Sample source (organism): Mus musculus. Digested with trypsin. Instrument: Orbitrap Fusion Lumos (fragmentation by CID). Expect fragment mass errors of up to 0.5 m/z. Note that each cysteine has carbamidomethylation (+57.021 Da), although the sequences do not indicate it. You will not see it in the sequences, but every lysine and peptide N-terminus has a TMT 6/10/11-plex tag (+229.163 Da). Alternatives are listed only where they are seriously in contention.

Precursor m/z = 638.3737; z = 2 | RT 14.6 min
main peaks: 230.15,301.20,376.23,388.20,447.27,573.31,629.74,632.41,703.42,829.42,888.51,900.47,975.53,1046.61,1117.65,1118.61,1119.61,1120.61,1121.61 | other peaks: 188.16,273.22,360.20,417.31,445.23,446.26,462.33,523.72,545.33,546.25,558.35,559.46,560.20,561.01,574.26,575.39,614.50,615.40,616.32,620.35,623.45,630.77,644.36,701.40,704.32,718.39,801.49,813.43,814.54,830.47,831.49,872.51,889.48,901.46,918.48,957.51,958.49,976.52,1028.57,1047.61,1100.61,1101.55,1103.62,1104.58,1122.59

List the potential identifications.
#1 ASGQAGQAK: 0.99

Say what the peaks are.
[(376.23, "y1"), (447.27, "y2"), (575.39, "y3"), (632.41, "y4"), (703.42, "y5"), (831.49, "y6"), (888.51, "y7"), (975.53, "y8"), (301.20, "b1"), (388.20, "b2"), (445.23, "b3"), (573.31, "b4"), (644.36, "b5"), (701.40, "b6"), (829.42, "b7"), (900.47, "b8"), (558.35, "y3-NH3"), (615.40, "y4-NH3"), (813.43, "y6-H2O"), (814.54, "y6-NH3"), (957.51, "y8-H2O"), (958.49, "y8-NH3"), (273.22, "a1"), (360.20, "a2"), (417.31, "a3"), (545.33, "a4"), (616.32, "a5"), (801.49, "a7"), (872.51, "a8"), (629.74, "prec-H2O++"), (446.26, "b3 iso1"), (574.26, "b4 iso1"), (704.32, "y5 iso1"), (830.47, "b7 iso1"), (889.48, "y7 iso1"), (901.46, "b8 iso1"), (976.52, "y8 iso1")]